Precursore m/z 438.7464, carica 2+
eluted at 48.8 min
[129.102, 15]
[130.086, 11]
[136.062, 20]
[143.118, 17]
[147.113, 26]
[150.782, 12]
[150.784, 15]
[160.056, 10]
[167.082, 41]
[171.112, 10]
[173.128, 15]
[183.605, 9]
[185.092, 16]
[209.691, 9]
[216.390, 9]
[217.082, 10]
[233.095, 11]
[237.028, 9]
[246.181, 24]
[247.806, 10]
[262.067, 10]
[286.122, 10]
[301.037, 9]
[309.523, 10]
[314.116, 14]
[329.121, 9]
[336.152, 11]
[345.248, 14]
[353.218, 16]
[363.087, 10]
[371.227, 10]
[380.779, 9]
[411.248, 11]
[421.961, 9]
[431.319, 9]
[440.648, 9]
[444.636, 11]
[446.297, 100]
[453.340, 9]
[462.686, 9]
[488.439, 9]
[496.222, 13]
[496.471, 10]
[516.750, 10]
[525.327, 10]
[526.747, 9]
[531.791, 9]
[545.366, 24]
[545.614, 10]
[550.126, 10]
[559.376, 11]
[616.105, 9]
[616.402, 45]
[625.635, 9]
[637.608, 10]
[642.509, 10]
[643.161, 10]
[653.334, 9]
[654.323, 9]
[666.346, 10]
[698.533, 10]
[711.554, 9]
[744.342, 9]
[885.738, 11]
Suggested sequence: EMAVTVVK (confident)
Chemical formula: C38H69N9O12S
Monoisotopic mass: 875.4786 Da
Bonds covered: 6 of 7
Measured neutral mass: 875.478 Da
Ions assigned:
129.102  y1-H2O
130.086  y1-NH3
147.113  y1
233.095  a2
246.181  y2
314.116  b3-H2O
345.248  y3
371.227  int. AVTV
446.297  y4
545.366  y5
616.402  y6

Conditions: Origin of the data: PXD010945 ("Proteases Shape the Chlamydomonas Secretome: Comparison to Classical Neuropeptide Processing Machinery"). The sample analysed here came from Chlamydomonas reinhardtii. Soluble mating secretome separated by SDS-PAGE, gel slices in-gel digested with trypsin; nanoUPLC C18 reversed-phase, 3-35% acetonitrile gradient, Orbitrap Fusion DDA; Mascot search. Sample conditions: material: soluble secretome of mating gametes; extract: SDS-PAGE gel slice, tryptic digest. Enzyme used for proteolysis: trypsin. MS used: Orbitrap Fusion.